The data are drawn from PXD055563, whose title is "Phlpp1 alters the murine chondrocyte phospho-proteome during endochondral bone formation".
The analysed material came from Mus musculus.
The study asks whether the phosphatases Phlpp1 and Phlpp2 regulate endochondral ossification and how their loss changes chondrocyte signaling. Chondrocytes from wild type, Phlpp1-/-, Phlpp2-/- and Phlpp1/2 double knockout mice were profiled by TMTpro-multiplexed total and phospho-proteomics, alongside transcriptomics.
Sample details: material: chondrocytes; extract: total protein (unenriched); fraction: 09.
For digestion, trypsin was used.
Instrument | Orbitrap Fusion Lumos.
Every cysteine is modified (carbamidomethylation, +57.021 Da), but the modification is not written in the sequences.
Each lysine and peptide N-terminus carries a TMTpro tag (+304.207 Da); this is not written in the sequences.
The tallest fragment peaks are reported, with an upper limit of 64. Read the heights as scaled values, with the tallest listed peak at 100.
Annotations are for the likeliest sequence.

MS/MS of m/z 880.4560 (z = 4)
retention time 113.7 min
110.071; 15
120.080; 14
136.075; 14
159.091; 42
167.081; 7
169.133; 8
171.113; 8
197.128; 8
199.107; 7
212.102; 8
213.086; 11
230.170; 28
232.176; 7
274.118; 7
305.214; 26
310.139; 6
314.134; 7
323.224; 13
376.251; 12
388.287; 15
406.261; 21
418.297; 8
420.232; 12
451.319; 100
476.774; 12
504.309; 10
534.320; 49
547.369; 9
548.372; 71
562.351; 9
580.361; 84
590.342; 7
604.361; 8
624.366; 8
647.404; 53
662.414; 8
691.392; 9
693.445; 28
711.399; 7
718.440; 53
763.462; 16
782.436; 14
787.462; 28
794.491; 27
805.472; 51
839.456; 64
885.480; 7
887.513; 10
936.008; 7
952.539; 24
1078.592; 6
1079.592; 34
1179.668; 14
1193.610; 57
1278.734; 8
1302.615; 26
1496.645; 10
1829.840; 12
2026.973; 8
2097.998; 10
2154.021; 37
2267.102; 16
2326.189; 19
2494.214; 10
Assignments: 451.32 is y1; 580.36 is y2; 693.45 is y3; 794.49 is y4; 2326.19 is y19; 406.26 is b1; 534.32 is b2; 647.40 is b3; 718.44 is b4; 805.47 is b5; 1078.59 is b7; 1193.61 is b8; 1829.84 is b14; 2154.02 is b18; 2267.10 is b19; 562.35 is y2-H2O; 787.46 is b5-H2O; 169.13 is PV-CO internal; 171.11 is VA internal; 197.13 is PV internal; 199.11 is PT internal; 213.09 is DP internal; 274.12 is SW internal; 314.13 is DPT internal; 159.09 is Imm-W; 305.21 is whole tag
Candidate sequences: {"TQLASWSDPTEETGPVAGILDTETLEK + a sodium ion in place of a proton (+21.982 Da) (site open)": "90%"}
Protein: Plectin (Plec, Q9QXS1)
Protein positions: 4409-4435
Precursor neutral mass: 3517.795 Da